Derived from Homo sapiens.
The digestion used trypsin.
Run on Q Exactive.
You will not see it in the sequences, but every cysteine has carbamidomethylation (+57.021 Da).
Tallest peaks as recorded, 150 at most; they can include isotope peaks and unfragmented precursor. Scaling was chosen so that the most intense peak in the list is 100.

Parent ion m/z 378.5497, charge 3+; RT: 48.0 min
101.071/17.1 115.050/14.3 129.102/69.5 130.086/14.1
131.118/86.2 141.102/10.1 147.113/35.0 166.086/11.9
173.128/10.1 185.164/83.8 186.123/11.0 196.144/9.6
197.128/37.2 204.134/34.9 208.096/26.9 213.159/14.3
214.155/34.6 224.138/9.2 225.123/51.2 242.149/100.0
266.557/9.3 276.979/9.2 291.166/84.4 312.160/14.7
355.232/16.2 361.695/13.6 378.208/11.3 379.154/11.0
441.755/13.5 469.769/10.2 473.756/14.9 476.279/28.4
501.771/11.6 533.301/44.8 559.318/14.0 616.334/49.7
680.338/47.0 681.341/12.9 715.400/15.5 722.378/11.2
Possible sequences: {"LQLVM[+15.9949]K[+114.0429]SGK": "99%"}
Mods: oxidation on M5 and a diglycine remnant of ubiquitin on K6
Chemical formula: C48H88N14O15S
Calculated mass: 1132.6274 Da
Precursor mass error: -0.1 ppm
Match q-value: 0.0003
Protein's organism: Homo sapiens
Precursor neutral mass: 1132.627 Da
Peak labels: immonium Q 101.07 | y1-H2O+ 129.10 | y1-NH3+ 130.09 | y1+ 147.11 | internal LV-CO 185.16 | y2-H2O+ 186.12 | y2+ 204.13 | internal LV 213.16 | a2+ 214.16 | b2-H2O+ 224.14 | b2-NH3+ 225.12 | b2+ 242.15 | y3+ 291.17 | b3+ 355.23 | y8-H2O++ 501.77 | y4+ 533.30 | y5+ 680.34 | y5+ isotope 681.34